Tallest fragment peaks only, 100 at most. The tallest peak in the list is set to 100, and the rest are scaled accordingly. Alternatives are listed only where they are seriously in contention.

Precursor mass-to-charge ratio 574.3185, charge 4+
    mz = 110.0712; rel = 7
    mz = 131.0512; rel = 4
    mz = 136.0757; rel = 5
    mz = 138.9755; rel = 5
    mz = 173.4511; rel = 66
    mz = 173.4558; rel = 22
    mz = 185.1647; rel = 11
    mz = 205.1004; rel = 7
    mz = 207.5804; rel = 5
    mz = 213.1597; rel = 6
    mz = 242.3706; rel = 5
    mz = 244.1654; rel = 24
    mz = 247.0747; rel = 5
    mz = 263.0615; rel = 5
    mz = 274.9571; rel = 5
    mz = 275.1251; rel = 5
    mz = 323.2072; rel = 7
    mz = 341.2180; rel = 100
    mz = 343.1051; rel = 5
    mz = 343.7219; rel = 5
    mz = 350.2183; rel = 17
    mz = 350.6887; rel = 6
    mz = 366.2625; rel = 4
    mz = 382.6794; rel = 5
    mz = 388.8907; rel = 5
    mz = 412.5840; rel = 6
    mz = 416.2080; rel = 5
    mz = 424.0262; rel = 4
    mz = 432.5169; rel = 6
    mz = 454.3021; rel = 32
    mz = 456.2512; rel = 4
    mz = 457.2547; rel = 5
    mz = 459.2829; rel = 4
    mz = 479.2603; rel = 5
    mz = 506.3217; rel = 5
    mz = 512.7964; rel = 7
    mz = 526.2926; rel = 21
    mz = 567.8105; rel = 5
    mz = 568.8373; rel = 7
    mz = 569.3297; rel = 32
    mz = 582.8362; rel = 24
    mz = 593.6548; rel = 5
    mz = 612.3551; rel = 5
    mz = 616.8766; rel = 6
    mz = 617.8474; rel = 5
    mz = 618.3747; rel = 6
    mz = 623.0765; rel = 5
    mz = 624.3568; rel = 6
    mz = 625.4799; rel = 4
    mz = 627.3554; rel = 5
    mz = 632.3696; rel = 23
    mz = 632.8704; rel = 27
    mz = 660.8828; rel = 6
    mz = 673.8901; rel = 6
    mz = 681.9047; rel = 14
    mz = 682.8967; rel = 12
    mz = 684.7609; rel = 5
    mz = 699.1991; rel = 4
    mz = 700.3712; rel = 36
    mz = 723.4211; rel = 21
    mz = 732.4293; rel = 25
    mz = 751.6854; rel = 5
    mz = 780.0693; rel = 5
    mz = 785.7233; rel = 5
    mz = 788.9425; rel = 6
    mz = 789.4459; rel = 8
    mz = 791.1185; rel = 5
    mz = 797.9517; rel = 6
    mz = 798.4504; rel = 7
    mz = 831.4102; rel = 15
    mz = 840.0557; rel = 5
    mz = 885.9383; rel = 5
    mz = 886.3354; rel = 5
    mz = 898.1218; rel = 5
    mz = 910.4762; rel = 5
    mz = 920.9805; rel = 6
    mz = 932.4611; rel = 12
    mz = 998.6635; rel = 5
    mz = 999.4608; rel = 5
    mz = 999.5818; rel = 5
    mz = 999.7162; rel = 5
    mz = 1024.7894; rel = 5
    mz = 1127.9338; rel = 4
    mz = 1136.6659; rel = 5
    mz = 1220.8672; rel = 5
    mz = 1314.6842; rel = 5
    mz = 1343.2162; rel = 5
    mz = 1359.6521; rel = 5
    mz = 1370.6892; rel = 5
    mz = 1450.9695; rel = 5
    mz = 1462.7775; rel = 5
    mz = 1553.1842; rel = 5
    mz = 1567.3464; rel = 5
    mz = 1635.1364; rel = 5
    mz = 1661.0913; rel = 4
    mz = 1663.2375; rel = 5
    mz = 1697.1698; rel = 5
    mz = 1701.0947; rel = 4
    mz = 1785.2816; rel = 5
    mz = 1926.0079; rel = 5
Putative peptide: IVHHGLKHEIVVTMMDLPPK, firm
PTMs: none
Molecular formula: C104H172N28O26S2
Mass error: +0.4 ppm
Bond coverage: 12 of 19
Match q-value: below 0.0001
Species: Sulfurospirillum multivorans
Precursor neutral mass: 2293.245 Da
Order not shown by the fragments: I1-V2, H4-E9, P19-K20
What each peak is: 110.0712 Imm-H, 185.1647 a2, 213.1597 b2, 244.1654 y2, 247.0747 MD internal, 275.1251 HH internal, 323.2072 y3-H2O, 341.2180 y3, 350.2183 b3, 350.6887 y6 2+, 388.8907 b10 3+, 416.2080 y7 2+, 454.3021 y4, 479.2603 HEIV internal, 526.2926 b9 2+, 569.3297 y5, 582.8362 b10 2+, 632.3696 b11 2+, 632.8704 b11 2+ iso1, 681.9047 b12 2+, 700.3712 y6, 723.4211 b13-H2O 2+, 732.4293 b13 2+, 788.9425 b14-H2O 2+, 789.4459 b14-H2O 2+ iso1, 797.9517 b14 2+, 798.4504 b14 2+ iso1, 831.4102 y7, 920.9805 b16 2+, 932.4611 y8

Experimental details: The study covers Sulfurospirillum multivorans and Sulfurospirillum cavolei NBRC 109482. Sample details: material: cells; extract: crude extract, short SDS gel cleanup. Protease for the digest: trypsin. How were the spectra acquired? On Orbitrap Fusion, using HCD.